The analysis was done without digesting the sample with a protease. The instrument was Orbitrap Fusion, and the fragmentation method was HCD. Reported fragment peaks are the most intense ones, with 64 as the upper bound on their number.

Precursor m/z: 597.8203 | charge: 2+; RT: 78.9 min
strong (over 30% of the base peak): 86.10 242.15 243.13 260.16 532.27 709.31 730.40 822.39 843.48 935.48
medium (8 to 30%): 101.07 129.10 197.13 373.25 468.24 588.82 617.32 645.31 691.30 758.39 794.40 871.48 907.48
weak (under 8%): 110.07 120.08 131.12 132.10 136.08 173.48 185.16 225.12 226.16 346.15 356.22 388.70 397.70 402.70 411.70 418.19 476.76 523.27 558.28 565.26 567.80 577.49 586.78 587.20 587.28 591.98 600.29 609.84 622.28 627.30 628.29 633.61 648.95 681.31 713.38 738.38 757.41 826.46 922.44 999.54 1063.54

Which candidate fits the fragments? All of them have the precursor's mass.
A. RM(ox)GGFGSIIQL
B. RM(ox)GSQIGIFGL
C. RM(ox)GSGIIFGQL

(A)

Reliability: 99%
Peaks accounted for: b8 = 822.39; b9 = 935.48; y2-H2O = 242.15; immonium L/I = 86.10; b10^2 = 532.27; y2 = 260.16; b7 = 709.31; y2-NH3 = 243.13; a8 = 794.40; b9^2 = 468.24; b9-CH4SO = 871.48; b7-H2O = 691.30; b8-CH4SO = 758.39; b7-CH4SO = 645.31; a9 = 907.48; y3 = 373.25; p-H2O^2 = 588.82; immonium Q = 101.07; y1 = 132.10; b8^2 = 411.70; immonium F = 120.08; b10-H2O^2 = 523.27; b8-H2O^2 = 402.70; b10 = 1063.54; b6 = 622.28; a7 = 681.31; b5 = 565.26; y3-NH3 = 356.22; b4 = 418.19; b7-H2O^2 = 346.15; b6-CH4SO = 558.28; b10-CH4SO = 999.54